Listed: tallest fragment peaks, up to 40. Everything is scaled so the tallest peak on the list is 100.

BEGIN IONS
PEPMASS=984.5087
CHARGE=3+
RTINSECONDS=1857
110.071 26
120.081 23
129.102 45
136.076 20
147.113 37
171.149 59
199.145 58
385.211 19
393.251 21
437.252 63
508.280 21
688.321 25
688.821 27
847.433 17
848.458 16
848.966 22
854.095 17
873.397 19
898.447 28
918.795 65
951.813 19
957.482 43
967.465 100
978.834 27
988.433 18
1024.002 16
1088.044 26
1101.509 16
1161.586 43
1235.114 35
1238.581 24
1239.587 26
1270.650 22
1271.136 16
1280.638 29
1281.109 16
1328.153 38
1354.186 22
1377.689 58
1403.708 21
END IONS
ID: VVVDAFFKENSLVKHHIDSYDDFVK (strong, 90%)
PTMs: none
Elemental formula: C137H203N33O40
Mass error: +6.0 ppm
Matched intensity: 45%
Protein match: DNA-directed RNA polymerase (rpoB2, Q6LXJ0)
Residues: 5-29
Precursor neutral mass: 2950.504 Da
Assigned peaks: 147.113 y1 +K, 393.251 y3 +FV, 508.280 y4 +D, 873.397 y7 +SYD, 988.433 y8 +D, 1101.509 y9 +I, 1238.581 y10 +H, 688.321 y11^2 +H, 199.145 b2 +VV, 129.102 y1-18, 848.458 b15-18^2, 848.966 b15-17^2, 1271.136 b22-18^2, 171.149 a2, 978.834 precursor-17^3, 385.211 internal-VVDA, 110.071 immonium H, 120.081 immonium F, 136.076 immonium Y, 688.821 y11^2 iso1, 1239.587 y10 iso1

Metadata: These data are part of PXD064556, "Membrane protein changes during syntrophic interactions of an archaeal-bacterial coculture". The study covers Nitratidesulfovibrio vulgaris str. Hildenborough and Methanococcus maripaludis S2. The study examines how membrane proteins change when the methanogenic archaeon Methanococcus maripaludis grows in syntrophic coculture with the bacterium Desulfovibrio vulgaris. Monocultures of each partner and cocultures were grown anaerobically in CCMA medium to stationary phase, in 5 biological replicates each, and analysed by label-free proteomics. Sample conditions: treatment: monoculture; material: whole cells; medium: CCMA medium, anaerobic, 37 °C; time: stationary phase. Proteolysis: trypsin. The peptide ions were fragmented by HCD; the mass spectrometer was Orbitrap Exploris 480.